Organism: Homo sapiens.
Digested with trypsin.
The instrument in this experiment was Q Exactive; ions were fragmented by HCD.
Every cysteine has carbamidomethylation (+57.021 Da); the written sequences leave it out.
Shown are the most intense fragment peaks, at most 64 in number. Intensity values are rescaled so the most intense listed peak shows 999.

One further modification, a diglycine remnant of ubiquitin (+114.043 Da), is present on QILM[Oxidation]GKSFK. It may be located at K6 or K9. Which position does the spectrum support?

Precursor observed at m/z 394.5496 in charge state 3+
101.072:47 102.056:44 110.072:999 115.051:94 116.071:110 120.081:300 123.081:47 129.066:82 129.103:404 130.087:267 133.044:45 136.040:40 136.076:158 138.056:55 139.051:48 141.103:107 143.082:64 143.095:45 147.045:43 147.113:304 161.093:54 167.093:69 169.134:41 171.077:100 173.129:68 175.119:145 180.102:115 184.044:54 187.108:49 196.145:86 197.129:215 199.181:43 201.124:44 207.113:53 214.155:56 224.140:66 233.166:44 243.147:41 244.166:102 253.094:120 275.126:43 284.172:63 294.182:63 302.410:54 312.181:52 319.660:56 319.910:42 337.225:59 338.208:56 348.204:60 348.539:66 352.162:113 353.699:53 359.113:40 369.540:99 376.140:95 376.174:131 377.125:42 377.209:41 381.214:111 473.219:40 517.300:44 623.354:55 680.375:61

The fragment evidence, y1+ at 147.113, y2+ at 294.182 and y3+ at 381.214, agrees with K6 but not with K9. The modification is located at K6, i.e. QILM[Oxidation]GK[GG]SFK.

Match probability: 99%
Assigned peaks: y1+ 147.113; y2+ 294.182; y3+ 381.214; y4+ 623.354; y4++ 312.181; y5+ 680.375; y1-H2O+ 129.103; y1-NH3+ 130.087; b2-H2O+ 224.140; b3-H2O+ 337.225; b3-NH3+ 338.208; a1+ 101.072; a2+ 214.155; Imm-F 120.081